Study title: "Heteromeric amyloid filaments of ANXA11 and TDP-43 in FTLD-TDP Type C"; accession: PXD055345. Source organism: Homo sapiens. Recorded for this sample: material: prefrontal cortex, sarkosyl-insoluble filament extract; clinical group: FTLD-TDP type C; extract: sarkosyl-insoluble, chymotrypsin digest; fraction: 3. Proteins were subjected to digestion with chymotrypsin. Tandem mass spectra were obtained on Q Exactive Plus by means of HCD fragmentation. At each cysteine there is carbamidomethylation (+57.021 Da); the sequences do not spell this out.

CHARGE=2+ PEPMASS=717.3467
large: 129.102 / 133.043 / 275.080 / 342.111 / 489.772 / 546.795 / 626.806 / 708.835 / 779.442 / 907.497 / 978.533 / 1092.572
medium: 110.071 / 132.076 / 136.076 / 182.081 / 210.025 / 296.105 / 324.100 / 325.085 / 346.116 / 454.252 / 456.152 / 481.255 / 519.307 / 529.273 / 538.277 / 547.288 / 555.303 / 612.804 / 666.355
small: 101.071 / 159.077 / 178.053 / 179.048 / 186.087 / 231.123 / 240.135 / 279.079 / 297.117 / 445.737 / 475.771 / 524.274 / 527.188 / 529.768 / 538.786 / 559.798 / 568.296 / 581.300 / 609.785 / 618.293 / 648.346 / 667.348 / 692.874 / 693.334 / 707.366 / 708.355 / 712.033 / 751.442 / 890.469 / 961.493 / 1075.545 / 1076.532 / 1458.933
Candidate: TGIKHELQANCY (prob. 0.99)
Error: +1.4 ppm; Cleavages seen: 7 of 11; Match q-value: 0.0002; Order taken from the database: T1-G2, I3-E6
Peak identities: {"342.111": "y2", "1092.572": "b10", "546.795": "b10^2", "907.497": "b8", "708.835": "precursor-17^2", "275.080": "internal NC", "779.442": "b7", "626.806": "b11^2", "489.772": "b9^2", "133.043": "immonium C(cam)", "978.533": "b9", "666.355": "b6", "136.076": "immonium Y", "324.100": "y2-18", "519.307": "b5-18", "454.252": "b8^2", "538.277": "b10-17^2", "110.071": "immonium H", "456.152": "y3", "346.116": "internal ANC", "182.081": "y1", "481.255": "b9-17^2", "648.346": "b6-18", "1075.545": "b10-17", "618.293": "b11-17^2", "961.493": "b9-17", "101.071": "immonium Q", "890.469": "b8-17", "751.442": "a7", "159.077": "b2", "186.087": "internal AN", "445.737": "b8-17^2", "527.188": "y4"}